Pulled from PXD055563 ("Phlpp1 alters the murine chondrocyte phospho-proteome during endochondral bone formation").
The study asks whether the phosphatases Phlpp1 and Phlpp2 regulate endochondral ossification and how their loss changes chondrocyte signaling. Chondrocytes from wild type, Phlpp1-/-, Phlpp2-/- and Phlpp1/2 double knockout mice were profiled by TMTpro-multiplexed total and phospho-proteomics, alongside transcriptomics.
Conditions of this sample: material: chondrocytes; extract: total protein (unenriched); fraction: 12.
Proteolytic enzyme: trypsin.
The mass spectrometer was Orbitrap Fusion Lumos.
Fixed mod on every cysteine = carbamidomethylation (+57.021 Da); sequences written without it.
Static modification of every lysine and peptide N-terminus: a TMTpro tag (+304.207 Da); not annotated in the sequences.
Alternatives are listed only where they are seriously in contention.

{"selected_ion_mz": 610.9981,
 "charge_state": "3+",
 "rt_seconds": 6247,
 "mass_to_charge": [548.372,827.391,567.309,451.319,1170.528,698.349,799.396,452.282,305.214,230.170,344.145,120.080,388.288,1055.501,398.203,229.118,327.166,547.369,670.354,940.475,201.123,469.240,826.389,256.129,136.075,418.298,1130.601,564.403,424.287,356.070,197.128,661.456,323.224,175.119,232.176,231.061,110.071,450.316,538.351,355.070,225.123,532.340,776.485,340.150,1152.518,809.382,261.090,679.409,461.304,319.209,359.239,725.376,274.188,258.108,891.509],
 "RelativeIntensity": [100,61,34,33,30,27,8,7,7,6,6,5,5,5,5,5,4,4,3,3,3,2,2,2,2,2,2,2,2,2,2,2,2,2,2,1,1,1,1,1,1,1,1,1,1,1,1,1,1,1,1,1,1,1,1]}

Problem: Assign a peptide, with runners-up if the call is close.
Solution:
- FDMELDDLPK (99%)

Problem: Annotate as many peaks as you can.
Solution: 120.080 = F immonium; 201.123 = LD-CO internal; 229.118 = LD internal; 231.061 = DD internal; 261.090 = ME internal; 305.214 = cleaved tag; 344.145 = LDD internal; 424.287 = a_1+; 451.319 = y_1+; 452.282 = b_1+; 548.372 = y_2+; 567.309 = b_2+; 661.456 = y_3+; 670.354 = a_3+; 698.349 = b_3+; 776.485 = y_4+; 799.396 = a_4+; 809.382 = b_4-H2O+; 827.391 = b_4+; 891.509 = y_5+; 940.475 = b_5+; 1055.501 = b_6+; 1152.518 = b_7-H2O+; 1170.528 = b_7+

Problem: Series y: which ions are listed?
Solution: y1, y2, y3, y4 and y5.